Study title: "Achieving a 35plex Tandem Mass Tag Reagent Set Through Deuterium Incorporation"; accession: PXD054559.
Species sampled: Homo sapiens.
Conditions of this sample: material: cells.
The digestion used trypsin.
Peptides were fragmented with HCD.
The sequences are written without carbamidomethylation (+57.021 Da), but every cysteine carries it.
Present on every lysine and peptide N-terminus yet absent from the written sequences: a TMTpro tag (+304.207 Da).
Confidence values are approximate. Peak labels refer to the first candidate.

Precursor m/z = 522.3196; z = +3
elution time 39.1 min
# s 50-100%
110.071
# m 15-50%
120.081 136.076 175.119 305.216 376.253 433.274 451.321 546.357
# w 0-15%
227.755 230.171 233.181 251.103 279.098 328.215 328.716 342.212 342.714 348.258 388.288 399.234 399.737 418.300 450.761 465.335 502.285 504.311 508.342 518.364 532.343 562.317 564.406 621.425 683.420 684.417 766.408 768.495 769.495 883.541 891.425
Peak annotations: {"451.321": "y1 +K", "564.406": "y2 +I", "621.425": "y3 +G", "768.495": "y4 +F", "433.274": "b1 +Q", "546.357": "b2 +L", "683.420": "b3 +H", "342.212": "b3²⁺", "399.234": "b4²⁺ +N", "518.364": "a2", "110.071": "immonium H", "120.081": "immonium F", "305.216": "whole tag"}
Interpretation: QLHNFGIK, probability 99%
Formula: C60[13C]14H119N15[15N]4O17
Calculated mass: 1563.9382 Da
Error: -0.8 ppm
Intensity explained: 55%
Bond coverage: 7 of 7
Protein match: Lysine-specific histone demethylase 2 (KDM1B, Q8NB78)
Protein positions: 400-407
Taxon: Homo sapiens
Observed mass: 1563.937 Da
Order taken from the database: none